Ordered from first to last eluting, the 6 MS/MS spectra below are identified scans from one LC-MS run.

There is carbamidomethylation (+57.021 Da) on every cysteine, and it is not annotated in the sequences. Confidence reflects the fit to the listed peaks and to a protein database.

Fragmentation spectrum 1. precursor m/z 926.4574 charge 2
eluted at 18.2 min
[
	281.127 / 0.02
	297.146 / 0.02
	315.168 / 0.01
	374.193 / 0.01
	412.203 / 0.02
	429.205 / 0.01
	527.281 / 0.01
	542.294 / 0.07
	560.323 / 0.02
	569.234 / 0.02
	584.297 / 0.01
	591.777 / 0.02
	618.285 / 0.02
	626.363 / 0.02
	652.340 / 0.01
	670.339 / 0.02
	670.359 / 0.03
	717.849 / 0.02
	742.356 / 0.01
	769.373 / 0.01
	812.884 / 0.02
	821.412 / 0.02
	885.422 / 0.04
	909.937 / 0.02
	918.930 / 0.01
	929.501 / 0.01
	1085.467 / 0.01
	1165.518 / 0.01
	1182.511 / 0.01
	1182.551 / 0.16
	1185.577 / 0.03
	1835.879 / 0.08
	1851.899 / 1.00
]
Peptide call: NLSNLQPAEGSTHNQNK
How sure: very likely
Precursor error: +7.1 ppm
From protein: Large ribosomal subunit protein uL15 (rplO, A5FN02)
Organism: Flavobacterium johnsoniae
Labelled peaks:
[
	281.127 / 0.02 <?>
	297.146 / 0.02 <?>
	315.168 / 0.01 <b3+>
	374.193 / 0.01 <?>
	412.203 / 0.02 <?>
	429.205 / 0.01 <b4+>
	527.281 / 0.01 <?>
	542.294 / 0.07 <b5+>
	560.323 / 0.02 <?>
	569.234 / 0.02 <?>
	584.297 / 0.01 <?>
	591.777 / 0.02 <y11++>
	618.285 / 0.02 <?>
	626.363 / 0.02 <?>
	652.340 / 0.01 <b6-H2O+>
	670.339 / 0.02 <?>
	670.359 / 0.03 <b6+>
	717.849 / 0.02 <?>
	742.356 / 0.01 <?>
	769.373 / 0.01 <y14++>
	812.884 / 0.02 <y15++>
	821.412 / 0.02 <b8-NH3+>
	885.422 / 0.04 <y8+>
	909.937 / 0.02 <?>
	918.930 / 0.01 <?>
	929.501 / 0.01 <?>
	1085.467 / 0.01 <?>
	1165.518 / 0.01 <y11-NH3+>
	1182.511 / 0.01 <?>
	1182.551 / 0.16 <y11+>
	1185.577 / 0.03 <?>
	1835.879 / 0.08 <?>
	1851.899 / 1.00 <precursor+>
]

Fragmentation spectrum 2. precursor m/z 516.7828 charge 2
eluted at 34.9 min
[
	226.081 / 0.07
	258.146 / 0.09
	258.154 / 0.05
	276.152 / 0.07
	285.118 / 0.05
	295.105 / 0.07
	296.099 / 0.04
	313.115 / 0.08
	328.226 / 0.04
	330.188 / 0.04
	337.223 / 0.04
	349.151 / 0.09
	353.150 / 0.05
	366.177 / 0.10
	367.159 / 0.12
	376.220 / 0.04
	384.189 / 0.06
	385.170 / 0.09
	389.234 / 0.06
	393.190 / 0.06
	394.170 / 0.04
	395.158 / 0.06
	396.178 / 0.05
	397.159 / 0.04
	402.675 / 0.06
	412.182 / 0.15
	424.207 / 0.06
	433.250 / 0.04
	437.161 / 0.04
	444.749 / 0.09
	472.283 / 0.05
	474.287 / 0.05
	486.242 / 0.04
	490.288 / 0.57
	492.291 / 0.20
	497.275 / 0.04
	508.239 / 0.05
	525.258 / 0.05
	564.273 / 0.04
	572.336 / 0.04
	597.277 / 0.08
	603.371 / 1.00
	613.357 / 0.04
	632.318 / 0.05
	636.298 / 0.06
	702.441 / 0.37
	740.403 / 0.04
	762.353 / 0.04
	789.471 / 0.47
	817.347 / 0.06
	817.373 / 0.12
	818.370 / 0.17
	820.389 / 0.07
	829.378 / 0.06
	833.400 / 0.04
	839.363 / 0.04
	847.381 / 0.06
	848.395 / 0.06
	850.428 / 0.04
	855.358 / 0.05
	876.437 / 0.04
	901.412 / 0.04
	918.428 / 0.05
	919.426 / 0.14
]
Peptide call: ENSVITLEK
How sure: near certain
Precursor error: +1.1 ppm
Labelled peaks:
[
	226.081 / 0.07 <b2-H2O+>
	258.146 / 0.09 <y2-H2O+>
	258.154 / 0.05 <?>
	276.152 / 0.07 <y2+>
	285.118 / 0.05 <?>
	295.105 / 0.07 <?>
	296.099 / 0.04 <?>
	313.115 / 0.08 <b3-H2O+>
	328.226 / 0.04 <int(ITL)>
	330.188 / 0.04 <?>
	337.223 / 0.04 <?>
	349.151 / 0.09 <?>
	353.150 / 0.05 <?>
	366.177 / 0.10 <?>
	367.159 / 0.12 <?>
	376.220 / 0.04 <?>
	384.189 / 0.06 <?>
	385.170 / 0.09 <?>
	389.234 / 0.06 <y3+>
	393.190 / 0.06 <?>
	394.170 / 0.04 <?>
	395.158 / 0.06 <?>
	396.178 / 0.05 <?>
	397.159 / 0.04 <?>
	402.675 / 0.06 <?>
	412.182 / 0.15 <b4-H2O+>
	424.207 / 0.06 <?>
	433.250 / 0.04 <?>
	437.161 / 0.04 <?>
	444.749 / 0.09 <?>
	472.283 / 0.05 <y4-H2O+>
	474.287 / 0.05 <?>
	486.242 / 0.04 <?>
	490.288 / 0.57 <y4+>
	492.291 / 0.20 <?>
	497.275 / 0.04 <?>
	508.239 / 0.05 <?>
	525.258 / 0.05 <?>
	564.273 / 0.04 <?>
	572.336 / 0.04 <?>
	597.277 / 0.08 <?>
	603.371 / 1.00 <y5+>
	613.357 / 0.04 <?>
	632.318 / 0.05 <?>
	636.298 / 0.06 <?>
	702.441 / 0.37 <y6+>
	740.403 / 0.04 <?>
	762.353 / 0.04 <?>
	789.471 / 0.47 <y7+>
	817.347 / 0.06 <?>
	817.373 / 0.12 <?>
	818.370 / 0.17 <?>
	820.389 / 0.07 <?>
	829.378 / 0.06 <?>
	833.400 / 0.04 <?>
	839.363 / 0.04 <?>
	847.381 / 0.06 <?>
	848.395 / 0.06 <?>
	850.428 / 0.04 <?>
	855.358 / 0.05 <?>
	876.437 / 0.04 <?>
	901.412 / 0.04 <?>
	918.428 / 0.05 <?>
	919.426 / 0.14 <?>
]

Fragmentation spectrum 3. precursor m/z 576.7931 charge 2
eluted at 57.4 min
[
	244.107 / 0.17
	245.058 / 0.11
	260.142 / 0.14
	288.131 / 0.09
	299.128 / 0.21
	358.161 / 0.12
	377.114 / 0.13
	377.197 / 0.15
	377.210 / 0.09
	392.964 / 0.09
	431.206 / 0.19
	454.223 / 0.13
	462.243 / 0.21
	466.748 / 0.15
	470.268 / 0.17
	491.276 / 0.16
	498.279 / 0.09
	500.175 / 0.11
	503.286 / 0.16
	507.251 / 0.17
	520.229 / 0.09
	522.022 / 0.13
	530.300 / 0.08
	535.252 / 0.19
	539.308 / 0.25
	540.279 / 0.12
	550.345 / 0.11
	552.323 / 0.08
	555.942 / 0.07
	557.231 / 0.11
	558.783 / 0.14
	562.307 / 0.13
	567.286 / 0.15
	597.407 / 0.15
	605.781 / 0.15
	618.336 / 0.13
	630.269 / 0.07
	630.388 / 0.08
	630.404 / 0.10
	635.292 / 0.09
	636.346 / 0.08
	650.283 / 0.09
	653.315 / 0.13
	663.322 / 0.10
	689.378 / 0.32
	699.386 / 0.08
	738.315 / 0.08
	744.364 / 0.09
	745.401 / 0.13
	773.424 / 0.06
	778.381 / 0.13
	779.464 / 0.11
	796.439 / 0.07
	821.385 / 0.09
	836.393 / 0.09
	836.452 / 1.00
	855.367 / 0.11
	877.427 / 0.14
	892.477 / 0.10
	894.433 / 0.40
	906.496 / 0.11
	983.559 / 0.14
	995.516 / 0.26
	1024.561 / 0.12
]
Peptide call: SAGTFAQLMAR
How sure: near certain
Precursor error: -3.5 ppm
From protein: Large ribosomal subunit protein uL2 (rplB, A5FMZ7)
Organism: Flavobacterium johnsoniae
Labelled peaks:
[
	244.107 / 0.17 <?>
	245.058 / 0.11 <?>
	260.142 / 0.14 <?>
	288.131 / 0.09 <?>
	299.128 / 0.21 <?>
	358.161 / 0.12 <?>
	377.114 / 0.13 <?>
	377.197 / 0.15 <y3+>
	377.210 / 0.09 <?>
	392.964 / 0.09 <?>
	431.206 / 0.19 <?>
	454.223 / 0.13 <?>
	462.243 / 0.21 <?>
	466.748 / 0.15 <?>
	470.268 / 0.17 <?>
	491.276 / 0.16 <?>
	498.279 / 0.09 <?>
	500.175 / 0.11 <?>
	503.286 / 0.16 <?>
	507.251 / 0.17 <?>
	520.229 / 0.09 <?>
	522.022 / 0.13 <?>
	530.300 / 0.08 <?>
	535.252 / 0.19 <b6+>
	539.308 / 0.25 <?>
	540.279 / 0.12 <?>
	550.345 / 0.11 <?>
	552.323 / 0.08 <?>
	555.942 / 0.07 <?>
	557.231 / 0.11 <?>
	558.783 / 0.14 <?>
	562.307 / 0.13 <?>
	567.286 / 0.15 <?>
	597.407 / 0.15 <?>
	605.781 / 0.15 <?>
	618.336 / 0.13 <y5+>
	630.269 / 0.07 <?>
	630.388 / 0.08 <?>
	630.404 / 0.10 <?>
	635.292 / 0.09 <?>
	636.346 / 0.08 <?>
	650.283 / 0.09 <?>
	653.315 / 0.13 <?>
	663.322 / 0.10 <b7+>
	689.378 / 0.32 <y6+>
	699.386 / 0.08 <?>
	738.315 / 0.08 <?>
	744.364 / 0.09 <?>
	745.401 / 0.13 <?>
	773.424 / 0.06 <?>
	778.381 / 0.13 <?>
	779.464 / 0.11 <?>
	796.439 / 0.07 <?>
	821.385 / 0.09 <?>
	836.393 / 0.09 <?>
	836.452 / 1.00 <y7+>
	855.367 / 0.11 <?>
	877.427 / 0.14 <?>
	892.477 / 0.10 <?>
	894.433 / 0.40 <?>
	906.496 / 0.11 <?>
	983.559 / 0.14 <?>
	995.516 / 0.26 <?>
	1024.561 / 0.12 <?>
]

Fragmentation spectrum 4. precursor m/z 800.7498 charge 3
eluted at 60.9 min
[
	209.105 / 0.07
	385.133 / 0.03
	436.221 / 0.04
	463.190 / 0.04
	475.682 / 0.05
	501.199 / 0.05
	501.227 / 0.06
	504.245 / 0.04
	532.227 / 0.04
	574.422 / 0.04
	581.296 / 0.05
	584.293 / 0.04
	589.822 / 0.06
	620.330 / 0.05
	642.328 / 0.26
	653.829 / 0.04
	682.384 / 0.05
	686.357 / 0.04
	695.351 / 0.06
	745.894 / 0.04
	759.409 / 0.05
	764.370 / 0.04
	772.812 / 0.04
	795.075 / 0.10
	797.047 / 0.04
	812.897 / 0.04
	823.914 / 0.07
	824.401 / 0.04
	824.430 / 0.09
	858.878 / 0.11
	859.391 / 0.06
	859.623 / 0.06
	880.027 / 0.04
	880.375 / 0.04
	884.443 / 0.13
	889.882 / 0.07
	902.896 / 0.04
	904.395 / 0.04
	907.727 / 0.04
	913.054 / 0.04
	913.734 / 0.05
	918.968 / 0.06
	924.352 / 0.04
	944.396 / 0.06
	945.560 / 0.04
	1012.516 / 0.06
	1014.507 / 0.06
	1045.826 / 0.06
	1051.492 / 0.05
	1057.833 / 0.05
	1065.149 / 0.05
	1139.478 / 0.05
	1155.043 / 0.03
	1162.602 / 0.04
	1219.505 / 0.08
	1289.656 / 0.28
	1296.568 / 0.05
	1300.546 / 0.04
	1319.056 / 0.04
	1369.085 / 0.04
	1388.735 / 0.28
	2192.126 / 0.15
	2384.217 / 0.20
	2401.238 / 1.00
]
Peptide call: AHNIKPGVATGDQVQEIFNYAK
How sure: very likely
Precursor error: +1.8 ppm
Labelled peaks:
[
	209.105 / 0.07 <b2+>
	385.133 / 0.03 <?>
	436.221 / 0.04 <?>
	463.190 / 0.04 <?>
	475.682 / 0.05 <?>
	501.199 / 0.05 <?>
	501.227 / 0.06 <?>
	504.245 / 0.04 <int(EIFN)>
	532.227 / 0.04 <?>
	574.422 / 0.04 <?>
	581.296 / 0.05 <b12++>
	584.293 / 0.04 <?>
	589.822 / 0.06 <?>
	620.330 / 0.05 <y10++>
	642.328 / 0.26 <y5+>
	653.829 / 0.04 <?>
	682.384 / 0.05 <?>
	686.357 / 0.04 <b14-NH3++>
	695.351 / 0.06 <?>
	745.894 / 0.04 <?>
	759.409 / 0.05 <?>
	764.370 / 0.04 <?>
	772.812 / 0.04 <?>
	795.075 / 0.10 <precursor-NH3+++>
	797.047 / 0.04 <?>
	812.897 / 0.04 <?>
	823.914 / 0.07 <?>
	824.401 / 0.04 <?>
	824.430 / 0.09 <?>
	858.878 / 0.11 <?>
	859.391 / 0.06 <?>
	859.623 / 0.06 <?>
	880.027 / 0.04 <?>
	880.375 / 0.04 <?>
	884.443 / 0.13 <y7+>
	889.882 / 0.07 <?>
	902.896 / 0.04 <?>
	904.395 / 0.04 <?>
	907.727 / 0.04 <?>
	913.054 / 0.04 <?>
	913.734 / 0.05 <?>
	918.968 / 0.06 <y17++>
	924.352 / 0.04 <?>
	944.396 / 0.06 <?>
	945.560 / 0.04 <?>
	1012.516 / 0.06 <y8+>
	1014.507 / 0.06 <?>
	1045.826 / 0.06 <?>
	1051.492 / 0.05 <?>
	1057.833 / 0.05 <?>
	1065.149 / 0.05 <?>
	1139.478 / 0.05 <?>
	1155.043 / 0.03 <?>
	1162.602 / 0.04 <?>
	1219.505 / 0.08 <?>
	1289.656 / 0.28 <b13+>
	1296.568 / 0.05 <?>
	1300.546 / 0.04 <?>
	1319.056 / 0.04 <?>
	1369.085 / 0.04 <?>
	1388.735 / 0.28 <b14+>
	2192.126 / 0.15 <y20+>
	2384.217 / 0.20 <?>
	2401.238 / 1.00 <?>
]

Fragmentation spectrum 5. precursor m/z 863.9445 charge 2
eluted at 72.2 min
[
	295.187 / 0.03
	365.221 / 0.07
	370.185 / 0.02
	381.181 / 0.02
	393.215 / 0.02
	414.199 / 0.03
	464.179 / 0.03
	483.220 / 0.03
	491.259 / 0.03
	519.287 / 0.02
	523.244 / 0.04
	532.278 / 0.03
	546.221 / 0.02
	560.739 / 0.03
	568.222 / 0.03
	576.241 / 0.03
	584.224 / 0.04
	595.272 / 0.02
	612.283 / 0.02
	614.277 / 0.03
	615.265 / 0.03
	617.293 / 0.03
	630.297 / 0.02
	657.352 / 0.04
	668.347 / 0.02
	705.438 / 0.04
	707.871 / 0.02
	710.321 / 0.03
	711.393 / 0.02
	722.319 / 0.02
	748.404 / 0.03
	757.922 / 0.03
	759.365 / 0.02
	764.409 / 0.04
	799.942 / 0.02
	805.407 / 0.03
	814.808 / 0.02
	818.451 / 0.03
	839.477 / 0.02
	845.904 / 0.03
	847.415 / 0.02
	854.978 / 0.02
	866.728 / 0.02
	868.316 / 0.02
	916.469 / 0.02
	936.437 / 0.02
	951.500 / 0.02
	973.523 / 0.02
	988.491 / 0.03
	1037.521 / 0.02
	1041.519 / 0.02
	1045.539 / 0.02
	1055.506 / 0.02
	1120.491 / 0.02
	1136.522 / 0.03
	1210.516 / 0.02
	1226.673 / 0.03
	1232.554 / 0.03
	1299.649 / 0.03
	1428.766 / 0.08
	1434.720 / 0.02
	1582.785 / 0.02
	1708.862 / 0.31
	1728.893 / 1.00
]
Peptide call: EAVNSFDKMNILAFK
How sure: very likely
Precursor error: -0.9 ppm
From protein: DUF4252 domain-containing protein (SAMN05444388_10378, A0A1M5KH81)
Organism: Flavobacterium johnsoniae
Labelled peaks:
[
	295.187 / 0.03 <?>
	365.221 / 0.07 <y3+>
	370.185 / 0.02 <?>
	381.181 / 0.02 <?>
	393.215 / 0.02 <?>
	414.199 / 0.03 <b4+>
	464.179 / 0.03 <?>
	483.220 / 0.03 <b5-H2O+>
	491.259 / 0.03 <?>
	519.287 / 0.02 <?>
	523.244 / 0.04 <?>
	532.278 / 0.03 <?>
	546.221 / 0.02 <?>
	560.739 / 0.03 <?>
	568.222 / 0.03 <?>
	576.241 / 0.03 <?>
	584.224 / 0.04 <?>
	595.272 / 0.02 <?>
	612.283 / 0.02 <?>
	614.277 / 0.03 <?>
	615.265 / 0.03 <?>
	617.293 / 0.03 <?>
	630.297 / 0.02 <b6-H2O+>
	657.352 / 0.04 <y11++>
	668.347 / 0.02 <?>
	705.438 / 0.04 <y6+>
	707.871 / 0.02 <?>
	710.321 / 0.03 <?>
	711.393 / 0.02 <?>
	722.319 / 0.02 <?>
	748.404 / 0.03 <?>
	757.922 / 0.03 <?>
	759.365 / 0.02 <?>
	764.409 / 0.04 <?>
	799.942 / 0.02 <?>
	805.407 / 0.03 <?>
	814.808 / 0.02 <?>
	818.451 / 0.03 <?>
	839.477 / 0.02 <?>
	845.904 / 0.03 <?>
	847.415 / 0.02 <?>
	854.978 / 0.02 <?>
	866.728 / 0.02 <?>
	868.316 / 0.02 <?>
	916.469 / 0.02 <?>
	936.437 / 0.02 <?>
	951.500 / 0.02 <?>
	973.523 / 0.02 <?>
	988.491 / 0.03 <?>
	1037.521 / 0.02 <?>
	1041.519 / 0.02 <?>
	1045.539 / 0.02 <?>
	1055.506 / 0.02 <?>
	1120.491 / 0.02 <?>
	1136.522 / 0.03 <b10+>
	1210.516 / 0.02 <?>
	1226.673 / 0.03 <y10+>
	1232.554 / 0.03 <b11-NH3+>
	1299.649 / 0.03 <?>
	1428.766 / 0.08 <?>
	1434.720 / 0.02 <?>
	1582.785 / 0.02 <?>
	1708.862 / 0.31 <?>
	1728.893 / 1.00 <?>
]

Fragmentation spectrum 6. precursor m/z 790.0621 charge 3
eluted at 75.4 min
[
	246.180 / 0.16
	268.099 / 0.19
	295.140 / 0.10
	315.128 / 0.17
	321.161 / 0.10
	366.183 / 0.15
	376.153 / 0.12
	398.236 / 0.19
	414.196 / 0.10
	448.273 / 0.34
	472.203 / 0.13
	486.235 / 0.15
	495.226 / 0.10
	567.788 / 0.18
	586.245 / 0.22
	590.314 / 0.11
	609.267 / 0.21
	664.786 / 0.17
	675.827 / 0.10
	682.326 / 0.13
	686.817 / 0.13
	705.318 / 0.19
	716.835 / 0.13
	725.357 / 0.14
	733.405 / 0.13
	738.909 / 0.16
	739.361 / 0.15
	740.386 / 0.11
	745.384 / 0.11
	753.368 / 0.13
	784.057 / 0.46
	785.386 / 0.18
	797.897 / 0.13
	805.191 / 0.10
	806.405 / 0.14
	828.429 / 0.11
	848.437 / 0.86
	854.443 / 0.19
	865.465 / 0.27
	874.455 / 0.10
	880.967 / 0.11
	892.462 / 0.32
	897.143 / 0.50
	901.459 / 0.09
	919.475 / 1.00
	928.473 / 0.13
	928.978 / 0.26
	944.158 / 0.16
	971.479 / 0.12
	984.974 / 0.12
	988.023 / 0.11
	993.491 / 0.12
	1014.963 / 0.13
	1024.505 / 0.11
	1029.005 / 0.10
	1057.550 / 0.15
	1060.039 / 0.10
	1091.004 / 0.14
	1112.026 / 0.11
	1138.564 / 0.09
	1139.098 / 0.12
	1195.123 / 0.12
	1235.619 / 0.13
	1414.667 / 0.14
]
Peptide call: FFAENLGILDNNTADDAVTTVK
How sure: near certain
Precursor error: +2.1 ppm
From protein: Outer membrane receptor proteins, mostly Fe transport (SAMN05444388_101690, A0A1M5H4G5)
Organism: Flavobacterium johnsoniae
Labelled peaks:
[
	246.180 / 0.16 <y2+>
	268.099 / 0.19 <?>
	295.140 / 0.10 <b2+>
	315.128 / 0.17 <int(AEN)>
	321.161 / 0.10 <?>
	366.183 / 0.15 <b3+>
	376.153 / 0.12 <?>
	398.236 / 0.19 <?>
	414.196 / 0.10 <int(ENLG)>
	448.273 / 0.34 <y4+>
	472.203 / 0.13 <?>
	486.235 / 0.15 <?>
	495.226 / 0.10 <b4+>
	567.788 / 0.18 <y11++>
	586.245 / 0.22 <?>
	590.314 / 0.11 <?>
	609.267 / 0.21 <b5+>
	664.786 / 0.17 <?>
	675.827 / 0.10 <?>
	682.326 / 0.13 <y13++>
	686.817 / 0.13 <?>
	705.318 / 0.19 <b6-NH3+>
	716.835 / 0.13 <?>
	725.357 / 0.14 <?>
	733.405 / 0.13 <y7+>
	738.909 / 0.16 <?>
	739.361 / 0.15 <?>
	740.386 / 0.11 <?>
	745.384 / 0.11 <?>
	753.368 / 0.13 <?>
	784.057 / 0.46 <precursor-H2O+++>
	785.386 / 0.18 <?>
	797.897 / 0.13 <?>
	805.191 / 0.10 <?>
	806.405 / 0.14 <?>
	828.429 / 0.11 <?>
	848.437 / 0.86 <y8+>
	854.443 / 0.19 <?>
	865.465 / 0.27 <?>
	874.455 / 0.10 <b8-H2O+>
	880.967 / 0.11 <?>
	892.462 / 0.32 <b8+>
	897.143 / 0.50 <?>
	901.459 / 0.09 <y9-H2O+>
	919.475 / 1.00 <y9+>
	928.473 / 0.13 <y18-H2O++>
	928.978 / 0.26 <y18-NH3++>
	944.158 / 0.16 <?>
	971.479 / 0.12 <?>
	984.974 / 0.12 <?>
	988.023 / 0.11 <?>
	993.491 / 0.12 <y19-NH3++>
	1014.963 / 0.13 <?>
	1024.505 / 0.11 <?>
	1029.005 / 0.10 <y20-NH3++>
	1057.550 / 0.15 <?>
	1060.039 / 0.10 <?>
	1091.004 / 0.14 <?>
	1112.026 / 0.11 <?>
	1138.564 / 0.09 <?>
	1139.098 / 0.12 <?>
	1195.123 / 0.12 <?>
	1235.619 / 0.13 <?>
	1414.667 / 0.14 <?>
]

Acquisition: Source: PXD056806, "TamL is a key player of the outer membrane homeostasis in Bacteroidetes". The sample derives from Flavobacterium johnsoniae. Experimental condition: medium: CYE medium. The proteins underwent trypsin digestion. The instrument used was timsTOF Pro.